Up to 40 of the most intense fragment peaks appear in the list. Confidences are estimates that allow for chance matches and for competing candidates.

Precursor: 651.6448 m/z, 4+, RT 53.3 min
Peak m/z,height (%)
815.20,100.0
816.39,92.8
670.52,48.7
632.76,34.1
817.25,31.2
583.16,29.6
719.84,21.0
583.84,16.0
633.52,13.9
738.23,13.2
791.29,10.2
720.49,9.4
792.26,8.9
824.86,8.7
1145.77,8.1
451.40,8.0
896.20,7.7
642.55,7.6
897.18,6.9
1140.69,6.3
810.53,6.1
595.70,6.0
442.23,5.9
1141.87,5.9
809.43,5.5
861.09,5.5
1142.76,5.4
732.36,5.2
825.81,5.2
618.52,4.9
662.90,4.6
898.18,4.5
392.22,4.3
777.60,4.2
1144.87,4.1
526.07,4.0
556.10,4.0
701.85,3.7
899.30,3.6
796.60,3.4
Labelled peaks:
- y1, 451.40
- y6 2+, 670.52
- y7 2+, 719.84
- y8 2+, 777.60
- b1, 392.22
- b3, 618.52
- b4 2+, 526.07
- b5 2+, 583.16
- b6 2+, 632.76
- b9 2+, 796.60
- b10 2+, 861.09
- y11 3+ or b8-H2O 2+, 738.23
Ranked matches:
  [+304.2071]-SPEK[+304.2071]DVPMVEK[+304.2071]K[+304.2071]	99%
Precursor mass error: -0.4 ppm; Explained intensity: 31%; Bonds covered: 8 of 11; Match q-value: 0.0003; Source protein: AP-3 complex subunit delta-1 (AP3D1, O14617); Location: 829-840; Species: Homo sapiens; Measured neutral mass: 2602.550 Da

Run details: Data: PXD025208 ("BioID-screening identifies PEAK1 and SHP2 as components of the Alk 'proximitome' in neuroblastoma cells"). Species sampled: Homo sapiens. The sample: strain: neuroblastoma cell line expressing inducible ALK-BirA*; material: cells; extract: streptavidin pull-down of biotinylated proteins. The digesting enzyme was trypsin. The mass spectrometer used was Orbitrap Fusion Lumos, with CID as the fragmentation method. Fragment masses are of low resolution, good to about 0.5 m/z.